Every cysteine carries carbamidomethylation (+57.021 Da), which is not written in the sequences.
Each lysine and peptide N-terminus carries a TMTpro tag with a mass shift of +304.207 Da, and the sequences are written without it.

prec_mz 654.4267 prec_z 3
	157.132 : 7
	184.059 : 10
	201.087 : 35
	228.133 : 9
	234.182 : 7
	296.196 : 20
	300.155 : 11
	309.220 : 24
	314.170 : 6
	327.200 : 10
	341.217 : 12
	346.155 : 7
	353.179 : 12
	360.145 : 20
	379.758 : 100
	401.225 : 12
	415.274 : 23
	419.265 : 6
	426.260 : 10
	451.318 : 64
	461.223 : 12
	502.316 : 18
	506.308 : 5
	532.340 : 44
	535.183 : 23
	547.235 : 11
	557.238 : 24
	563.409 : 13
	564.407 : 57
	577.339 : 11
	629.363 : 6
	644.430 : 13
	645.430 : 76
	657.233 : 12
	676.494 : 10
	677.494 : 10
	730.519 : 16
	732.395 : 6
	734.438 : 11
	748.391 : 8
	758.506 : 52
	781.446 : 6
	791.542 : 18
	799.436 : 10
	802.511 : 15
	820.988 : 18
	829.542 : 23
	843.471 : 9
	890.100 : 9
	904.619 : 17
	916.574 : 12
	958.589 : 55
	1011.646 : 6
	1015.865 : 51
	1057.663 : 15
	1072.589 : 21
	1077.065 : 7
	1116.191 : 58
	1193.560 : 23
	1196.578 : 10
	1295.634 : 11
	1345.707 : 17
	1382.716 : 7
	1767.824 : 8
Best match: NLLLAEVINIIK
Confidence: confident
Elemental formula: C79[13C]14H163N17[15N]4O23; Precursor error: +0.0 ppm; Matched intensity: 38%; Protein: 4-aminobutyrate aminotransferase, mitochondrial (ABAT, P80404); Position in protein: 389-400; Protein's organism: Homo sapiens; Residues whose order the peaks leave open: none
Peak labels:
internal AEV 300.155
internal LAE 314.170
internal INI 341.217
b1 419.265
y1 451.318
b2 532.340
y2 564.407
b3 645.430
y3 677.494
a4 730.519
b4 758.506
y4 791.542
b5 829.542
y5 904.619
b6 958.589
b7 1057.663

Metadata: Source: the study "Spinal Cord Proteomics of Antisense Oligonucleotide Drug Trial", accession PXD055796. The sample material stems from Homo sapiens. Experimental condition: run type: fraction series; material: spinal cord tissue; extract: high-pH reversed-phase peptide fraction; fraction: 49. Cleaved with trypsin. Spectra were acquired by HCD fragmentation; the instrument was Orbitrap Astral.